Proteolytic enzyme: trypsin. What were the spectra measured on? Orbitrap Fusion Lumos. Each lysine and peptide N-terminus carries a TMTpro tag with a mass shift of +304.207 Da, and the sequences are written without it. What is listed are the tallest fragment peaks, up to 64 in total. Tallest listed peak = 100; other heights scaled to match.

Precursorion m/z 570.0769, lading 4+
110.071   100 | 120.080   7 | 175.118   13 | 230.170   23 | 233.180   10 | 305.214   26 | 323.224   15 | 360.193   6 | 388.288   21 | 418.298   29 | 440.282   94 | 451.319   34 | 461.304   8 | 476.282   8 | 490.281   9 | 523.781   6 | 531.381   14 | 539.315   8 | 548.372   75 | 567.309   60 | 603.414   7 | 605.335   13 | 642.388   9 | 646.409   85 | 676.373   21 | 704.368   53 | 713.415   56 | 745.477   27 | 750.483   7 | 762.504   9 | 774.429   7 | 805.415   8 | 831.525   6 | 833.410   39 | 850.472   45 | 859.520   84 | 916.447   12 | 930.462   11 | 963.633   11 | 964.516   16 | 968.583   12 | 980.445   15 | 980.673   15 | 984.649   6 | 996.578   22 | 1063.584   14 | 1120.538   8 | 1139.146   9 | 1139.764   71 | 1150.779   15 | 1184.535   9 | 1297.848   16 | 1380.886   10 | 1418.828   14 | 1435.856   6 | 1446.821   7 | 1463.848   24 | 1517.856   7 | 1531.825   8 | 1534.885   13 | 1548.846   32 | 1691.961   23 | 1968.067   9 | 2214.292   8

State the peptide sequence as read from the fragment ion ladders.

Taking the precursor at m/z 570.0769 with its charge of 4+, we get a neutral mass of 2276.278 Da.

Series: y; read from: C-terminus; start: water plus a proton (19.018):
y1 451.319: +432.301 = K(+304.21)
y2 548.372: +97.053 = P
y3 980.673: +432.301 = K(+304.21)
y5 1150.779: +170.106 = a gap (could be A + V, or G + L/I, in either order)
y6 1297.848: +147.069 = F
MH+ minus the last y ion: 979.44 = an unread stretch

Series: b; read from: N-terminus; start: a proton (1.007):
b2 567.309: +566.302 = a gap (could be D + F, or M + M, after taking off the terminal +304.21, in either order)
b3 704.368: +137.059 = H
b4 833.410: +129.042 = E
b5 980.445: +147.035 = M(+15.99)
b7 1184.535: +204.090 = a gap (could be F + G, in either order)

Given the precursor mass, the b ion at 1184.535 and the y ion at 1150.779 break bonds that are 57.02 apart: G
Given the precursor mass, the b ion at 1184.535 and the y ion at 980.673 break bonds that are 113.09 apart: L/I

These steps get as far as {566.302}HEM(ox)FGLKPK, leaving the gaps open. L stands for leucine or isoleucine, which have the same mass.

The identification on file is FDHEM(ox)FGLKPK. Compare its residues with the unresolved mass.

(tmtpro)-FD weighs 566.303, for the gap of 566.302.
The peptide's calculated mass is 2276.281 Da.

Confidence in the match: secure
Peaks accounted for: immonium H = 110.07 | immonium F = 120.08 | intact tag = 305.21 | y1+ = 451.32 | a2+ = 539.32 | y2+ = 548.37 | b2+ = 567.31 | int(GLK) = 603.41 | a3+ = 676.37 | b3+ = 704.37 | int(FGLK) = 750.48 | a4+ = 805.42 | b4+ = 833.41 | b5-CH4SO+ = 916.45 | b5+ = 980.45 | y3+ = 980.67 | b7-CH4SO+ = 1120.54 | parent++ = 1139.15 | y5+ = 1150.78 | b7+ = 1184.54 | y6+ = 1297.85 | y7-CH4SO+ = 1380.89